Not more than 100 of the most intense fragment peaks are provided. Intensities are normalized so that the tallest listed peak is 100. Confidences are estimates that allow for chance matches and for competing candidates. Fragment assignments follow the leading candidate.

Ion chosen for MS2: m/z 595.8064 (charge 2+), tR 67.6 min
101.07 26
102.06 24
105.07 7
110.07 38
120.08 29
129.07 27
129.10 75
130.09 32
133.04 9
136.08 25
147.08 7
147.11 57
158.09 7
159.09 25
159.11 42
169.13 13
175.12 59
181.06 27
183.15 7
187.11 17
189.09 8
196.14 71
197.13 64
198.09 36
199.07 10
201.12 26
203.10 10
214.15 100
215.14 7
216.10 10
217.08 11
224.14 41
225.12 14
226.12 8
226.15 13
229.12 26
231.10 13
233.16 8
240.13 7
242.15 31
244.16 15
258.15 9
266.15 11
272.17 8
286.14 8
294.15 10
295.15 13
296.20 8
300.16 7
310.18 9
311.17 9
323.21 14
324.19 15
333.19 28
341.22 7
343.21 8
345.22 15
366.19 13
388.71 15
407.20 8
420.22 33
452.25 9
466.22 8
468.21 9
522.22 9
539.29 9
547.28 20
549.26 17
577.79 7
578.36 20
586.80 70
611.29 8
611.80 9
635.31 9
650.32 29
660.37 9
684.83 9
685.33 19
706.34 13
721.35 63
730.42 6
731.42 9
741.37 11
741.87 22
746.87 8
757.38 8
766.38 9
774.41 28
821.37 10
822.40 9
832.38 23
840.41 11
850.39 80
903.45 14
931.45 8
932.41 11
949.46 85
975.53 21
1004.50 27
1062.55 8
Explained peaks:
214.15: a2
949.46: y8
850.39: y7
129.10: y1-H2O
586.80: precursor-H2O++
721.35: y6
147.11: y1
224.14: b2-H2O
420.22: y3
130.09: y1-NH3
242.15: b2
650.32: y5
333.19: y2
229.12: internal-VE
101.07: a1
201.12: internal-VE-CO
159.09: imm W
102.06: imm E
832.38: y7-H2O
549.26: y4
324.19: b3-NH3
225.12: b2-NH3
231.10: internal-TE
840.41: b8-H2O
217.08: internal-ES
199.07: internal-ES-H2O
203.10: internal-TE-CO
452.25: b4-H2O
1062.55: y9
931.45: y8-H2O
189.09: internal-ES-CO
341.22: b3
300.16: internal-VEA
Top hit: QIVEATESWK [99%]
Elemental formula: C53H83N13O18 | Share of listed intensity explained: 49% | Bonds covered: 9 of 9 | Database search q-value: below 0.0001 | Source protein: Intercellular adhesion molecule 2 (Icam2, P35330) | Organism: Mus musculus | Precursor neutral mass: 1189.598 Da

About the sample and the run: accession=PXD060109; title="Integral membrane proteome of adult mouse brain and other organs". Material from Mus musculus was analysed. The proteins underwent trypsin digestion.